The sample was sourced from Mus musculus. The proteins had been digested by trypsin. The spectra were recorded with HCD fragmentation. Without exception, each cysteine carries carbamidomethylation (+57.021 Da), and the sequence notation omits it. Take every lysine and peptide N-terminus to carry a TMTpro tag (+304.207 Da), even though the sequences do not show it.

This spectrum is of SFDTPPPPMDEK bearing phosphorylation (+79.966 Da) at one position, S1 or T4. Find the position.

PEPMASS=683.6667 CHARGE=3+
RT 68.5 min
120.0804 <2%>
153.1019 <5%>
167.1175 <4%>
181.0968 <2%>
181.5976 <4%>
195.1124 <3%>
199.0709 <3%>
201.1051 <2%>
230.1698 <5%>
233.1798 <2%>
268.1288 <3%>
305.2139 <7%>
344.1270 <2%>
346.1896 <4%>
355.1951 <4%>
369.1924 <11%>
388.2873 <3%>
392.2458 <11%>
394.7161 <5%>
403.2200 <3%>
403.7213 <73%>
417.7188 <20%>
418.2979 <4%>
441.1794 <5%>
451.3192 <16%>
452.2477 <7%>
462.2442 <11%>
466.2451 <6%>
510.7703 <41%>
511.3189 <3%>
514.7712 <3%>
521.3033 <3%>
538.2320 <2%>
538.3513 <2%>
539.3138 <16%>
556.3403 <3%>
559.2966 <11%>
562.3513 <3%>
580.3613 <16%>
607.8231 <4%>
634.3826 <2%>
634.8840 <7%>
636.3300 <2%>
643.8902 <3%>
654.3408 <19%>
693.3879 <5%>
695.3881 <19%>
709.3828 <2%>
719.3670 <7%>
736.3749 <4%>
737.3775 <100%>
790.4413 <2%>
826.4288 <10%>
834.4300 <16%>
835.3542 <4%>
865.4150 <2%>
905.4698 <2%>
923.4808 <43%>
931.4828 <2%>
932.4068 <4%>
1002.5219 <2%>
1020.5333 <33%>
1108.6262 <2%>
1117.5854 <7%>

Placement on T4 fits b1 at 392.2458, b2 at 539.3138 and b3 at 654.3408; placement on S1 does not. The modification resides on T4; written in full, SFDT[Phospho]PPPPMDEK.

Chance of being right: 0.99
Peaks accounted for:
y1 +K: 451.3192
y2 +E: 580.3613
y3 +D: 695.3881
y4 +M: 826.4288
y5 +P: 923.4808
y5^2+: 462.2442
y6 +P: 1020.5333
y6^2+: 510.7703
y7 +P: 1117.5854
y7^2+: 559.2966
y8^2+ +P: 607.8231
b1 +S: 392.2458
b2 +F: 539.3138
b3 +D: 654.3408
b4 +T[Phospho]: 835.3542
b5 +P: 932.4068
y2-H2O: 562.3513
y5-H2O: 905.4698
y6-H2O: 1002.5219
b2-H2O: 521.3033
b3-H2O: 636.3300
b4-H3PO4: 737.3775
b5-H3PO4: 834.4300
b6-H3PO4: 931.4828
a2: 511.3189
internal-PP-CO: 167.1175
internal-PP: 195.1124
internal-PMD: 344.1270
internal-PPMD: 441.1794
internal-PPPMD: 538.2320
imm(F): 120.0804
cleaved tag: 305.2139